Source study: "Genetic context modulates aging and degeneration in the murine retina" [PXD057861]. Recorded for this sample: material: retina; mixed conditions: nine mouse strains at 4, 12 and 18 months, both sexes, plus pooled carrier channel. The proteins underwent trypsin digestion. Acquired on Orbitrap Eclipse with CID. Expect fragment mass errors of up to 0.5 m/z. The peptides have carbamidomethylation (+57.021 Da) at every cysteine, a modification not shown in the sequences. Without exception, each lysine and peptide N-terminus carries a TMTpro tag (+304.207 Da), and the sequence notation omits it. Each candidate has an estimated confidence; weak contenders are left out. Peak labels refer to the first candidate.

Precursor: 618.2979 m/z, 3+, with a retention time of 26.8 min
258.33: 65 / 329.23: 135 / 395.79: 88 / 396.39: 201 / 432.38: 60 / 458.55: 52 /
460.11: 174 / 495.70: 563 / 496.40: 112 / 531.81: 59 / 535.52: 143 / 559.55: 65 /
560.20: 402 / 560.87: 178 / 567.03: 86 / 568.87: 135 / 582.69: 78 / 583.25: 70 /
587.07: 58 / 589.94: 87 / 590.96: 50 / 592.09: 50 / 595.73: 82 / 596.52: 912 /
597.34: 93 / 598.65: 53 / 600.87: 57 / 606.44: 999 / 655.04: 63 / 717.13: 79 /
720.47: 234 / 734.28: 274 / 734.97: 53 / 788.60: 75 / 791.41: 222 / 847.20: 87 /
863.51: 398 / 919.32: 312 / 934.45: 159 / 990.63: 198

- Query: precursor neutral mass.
  Applying (m/z − 1.00728) × 3 yields 1851.872 Da.

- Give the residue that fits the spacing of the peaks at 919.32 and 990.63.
  The difference is 71.31, which corresponds to alanine (A), residue mass 71.04.

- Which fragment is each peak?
  396.39 = b5++; 432.38 = y7++; 495.70 = b7++; 531.81 = y9++; 535.52 = b2+; 560.20 = b8++; 606.44 = y5+; 720.47 = b4+; 734.28 = y6+; 791.41 = b5+; 863.51 = y7+; 919.32 = b6+; 934.45 = y8+; 990.63 = b7+

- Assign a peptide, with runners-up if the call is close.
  {"TEGQAQAEQPSCSR": "confident"}

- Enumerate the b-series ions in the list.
  b2, b4, b5, b6, b7 and b8.

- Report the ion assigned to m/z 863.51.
  The peak at m/z 863.51 belongs to y7+, i.e. the last 7 residues (EQPSCSR), charge 1+.

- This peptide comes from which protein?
  RNA-binding motif protein, X-linked 2 (Rbmx2, Q8R0F5), residues 175 to 188.